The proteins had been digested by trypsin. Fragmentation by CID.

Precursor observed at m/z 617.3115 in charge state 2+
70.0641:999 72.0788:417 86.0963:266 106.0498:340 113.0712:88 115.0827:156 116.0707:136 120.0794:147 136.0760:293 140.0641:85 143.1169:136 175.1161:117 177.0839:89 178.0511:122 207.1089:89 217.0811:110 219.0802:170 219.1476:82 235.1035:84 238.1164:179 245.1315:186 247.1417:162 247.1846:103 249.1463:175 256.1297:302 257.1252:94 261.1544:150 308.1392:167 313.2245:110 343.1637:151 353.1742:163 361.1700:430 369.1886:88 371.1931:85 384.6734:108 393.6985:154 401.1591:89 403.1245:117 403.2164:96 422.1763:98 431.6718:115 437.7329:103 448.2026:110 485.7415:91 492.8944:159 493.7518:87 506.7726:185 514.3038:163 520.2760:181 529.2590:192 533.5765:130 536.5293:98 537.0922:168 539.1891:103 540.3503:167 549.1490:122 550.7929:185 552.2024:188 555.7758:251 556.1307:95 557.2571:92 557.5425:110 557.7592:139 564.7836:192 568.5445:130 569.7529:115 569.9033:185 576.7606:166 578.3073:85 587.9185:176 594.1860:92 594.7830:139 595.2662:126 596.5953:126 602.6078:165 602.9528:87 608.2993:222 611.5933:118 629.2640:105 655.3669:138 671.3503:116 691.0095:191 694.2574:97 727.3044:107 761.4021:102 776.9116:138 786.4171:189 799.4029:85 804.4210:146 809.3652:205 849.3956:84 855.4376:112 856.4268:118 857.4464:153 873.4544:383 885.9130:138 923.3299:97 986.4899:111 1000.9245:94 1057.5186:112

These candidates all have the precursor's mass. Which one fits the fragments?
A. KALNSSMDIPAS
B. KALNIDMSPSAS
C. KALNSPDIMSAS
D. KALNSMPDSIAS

B fits best. b and y ion matches: 6 for A, 12 for B, 6 for C and 6 for D.

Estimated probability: 99%
Fragment ions:
70.0641	P immonium
361.1700	y4+
873.4544	b8+
106.0498	y1+
256.1297	internal PSA
86.0963	L/I immonium
555.7758	b11-H2O++
608.2993	prec-H2O++
564.7836	b11++
786.4171	b7+
520.2760	b10-H2O++
238.1164	internal PSA-H2O
540.3503	b5+
343.1637	y4-H2O+
655.3669	b6+
856.4268	b8-NH3+
1057.5186	b10+
855.4376	b8-H2O+
448.2026	y5+
313.2245	b3+
694.2574	y7+
177.0839	y2+